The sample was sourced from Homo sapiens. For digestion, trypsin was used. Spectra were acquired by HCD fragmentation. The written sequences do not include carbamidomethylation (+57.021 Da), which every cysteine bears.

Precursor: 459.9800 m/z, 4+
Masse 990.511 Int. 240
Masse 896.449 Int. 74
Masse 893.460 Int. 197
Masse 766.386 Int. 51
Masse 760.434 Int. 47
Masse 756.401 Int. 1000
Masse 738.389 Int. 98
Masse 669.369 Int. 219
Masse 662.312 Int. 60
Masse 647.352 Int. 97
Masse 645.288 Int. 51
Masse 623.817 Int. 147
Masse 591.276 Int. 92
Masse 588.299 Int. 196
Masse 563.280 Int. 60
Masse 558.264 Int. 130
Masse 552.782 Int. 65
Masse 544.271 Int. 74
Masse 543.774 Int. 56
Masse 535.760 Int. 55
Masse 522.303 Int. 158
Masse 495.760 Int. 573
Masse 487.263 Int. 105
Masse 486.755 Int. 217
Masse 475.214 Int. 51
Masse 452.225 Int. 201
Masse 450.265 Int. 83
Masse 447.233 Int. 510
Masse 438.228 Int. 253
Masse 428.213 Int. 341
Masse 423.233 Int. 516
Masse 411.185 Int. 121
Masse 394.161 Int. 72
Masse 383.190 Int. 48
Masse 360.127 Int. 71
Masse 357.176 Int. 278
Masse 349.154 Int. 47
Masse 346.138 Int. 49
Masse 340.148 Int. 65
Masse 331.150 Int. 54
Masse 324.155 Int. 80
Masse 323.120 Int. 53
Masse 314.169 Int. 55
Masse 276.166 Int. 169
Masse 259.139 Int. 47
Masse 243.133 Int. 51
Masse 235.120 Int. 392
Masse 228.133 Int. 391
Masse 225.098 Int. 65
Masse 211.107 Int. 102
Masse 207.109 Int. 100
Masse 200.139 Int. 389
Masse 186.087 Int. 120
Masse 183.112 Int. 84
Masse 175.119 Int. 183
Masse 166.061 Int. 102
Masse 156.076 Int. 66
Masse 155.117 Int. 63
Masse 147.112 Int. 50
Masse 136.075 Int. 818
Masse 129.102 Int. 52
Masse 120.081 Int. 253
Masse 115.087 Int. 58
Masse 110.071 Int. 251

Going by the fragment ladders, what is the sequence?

In neutral form, the 4+ precursor at m/z 459.9800 has a mass of 1835.891 Da.

y ladder from the C-terminus, baseline water + proton = 19.018:
y1 175.119: +156.101 = R
y2 276.166: +101.047 = T
y3 423.233: +147.067 = F
y4 522.303: +99.070 = V
y5 669.369: +147.066 = F
y6 756.401: +87.032 = S
y7 893.460: +137.059 = H
y8 990.511: +97.051 = P
From the last y ion to the intact peptide (MH+): 846.39 = a gap that this step does not resolve

The b series is read from the N-terminus and starts from a proton (1.007):
b2 228.133: +227.126 = possibly A + R, or L/I + N, or Q + V
b3 357.176: +129.043 = E
b4 428.213: +71.037 = A
b5 591.276: +163.063 = Y
b6 662.312: +71.036 = A

The complement of y 990.511 lies 185.08 from b 662.312: possibly A + N, or G + Q

Result: [227.126]EAYA[185.08]PHSFVFTR, incomplete where a mass is shown.

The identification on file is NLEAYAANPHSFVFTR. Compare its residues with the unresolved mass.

NL accounts for the 227.126 gap (calc. 227.127).
AN accounts for the 185.08 gap (calc. 185.080).
Calculated mass 1835.895 Da; observed 1835.891 Da.

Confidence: 99%
Peak annotations: imm(H) = 110.071; imm(F) = 120.081; imm(Y) = 136.075; y1 = 175.119; int(AN) = 186.087; a2 = 200.139; b2-NH3 = 211.107; int(HS) = 225.098; b2 = 228.133; int(PH) = 235.120; int(LE) = 243.133; y2-NH3 = 259.139; y2 = 276.166; int(LEA) = 314.169; b3-NH3 = 340.148; b3 = 357.176; b4-NH3 = 411.185; y3 = 423.233; b4 = 428.213; y7-H2O(2+) = 438.228; y7(2+) = 447.233; y8-H2O(2+) = 486.755; y8(2+) = 495.760; y4 = 522.303; y9-H2O(2+) = 543.774; y9-NH3(2+) = 544.271; y9(2+) = 552.782; a5 = 563.280; y10(2+) = 588.299; b5 = 591.276; y11(2+) = 623.817; b6-NH3 = 645.288; b6 = 662.312; y5 = 669.369; y6-H2O = 738.389; y6 = 756.401; y7 = 893.460; y8 = 990.511